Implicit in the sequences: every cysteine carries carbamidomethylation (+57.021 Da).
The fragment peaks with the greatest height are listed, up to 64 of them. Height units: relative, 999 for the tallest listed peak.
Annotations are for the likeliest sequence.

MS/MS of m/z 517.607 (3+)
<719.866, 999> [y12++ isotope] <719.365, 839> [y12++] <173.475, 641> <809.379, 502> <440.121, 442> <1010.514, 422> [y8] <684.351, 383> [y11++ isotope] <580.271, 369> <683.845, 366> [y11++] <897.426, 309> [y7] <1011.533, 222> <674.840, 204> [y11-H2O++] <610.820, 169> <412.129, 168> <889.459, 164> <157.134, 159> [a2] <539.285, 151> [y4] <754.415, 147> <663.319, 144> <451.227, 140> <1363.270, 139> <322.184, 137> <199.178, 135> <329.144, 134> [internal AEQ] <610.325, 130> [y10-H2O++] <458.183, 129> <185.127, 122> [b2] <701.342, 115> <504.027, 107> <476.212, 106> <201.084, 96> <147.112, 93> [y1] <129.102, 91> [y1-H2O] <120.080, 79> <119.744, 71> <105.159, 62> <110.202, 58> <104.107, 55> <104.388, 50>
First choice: IAEQVLDKDTYQK
Certainty: very high, 99%
Cleavages seen: 6 of 12
Protein match: D-lactate dehydratase (SJAG_04404, B6K6R6)
Protein positions: 171-183
Taxon: Schizosaccharomyces japonicus
Measured neutral mass: 1549.799 Da
Residues the ladder does not order: E3-V5, D7-D9, T10-Q12

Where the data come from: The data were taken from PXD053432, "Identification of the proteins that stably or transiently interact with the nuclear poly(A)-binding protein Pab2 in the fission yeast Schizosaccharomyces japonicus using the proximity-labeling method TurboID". Origin (species): Schizosaccharomyces japonicus. The sample: material: vegetative cells; genotype: parental strain (untagged); treatment: no bait (parental control); extract: streptavidin enrichment of biotinylated proteins. Enzymatic digestion was performed using trypsin. Acquired on Orbitrap Fusion with HCD.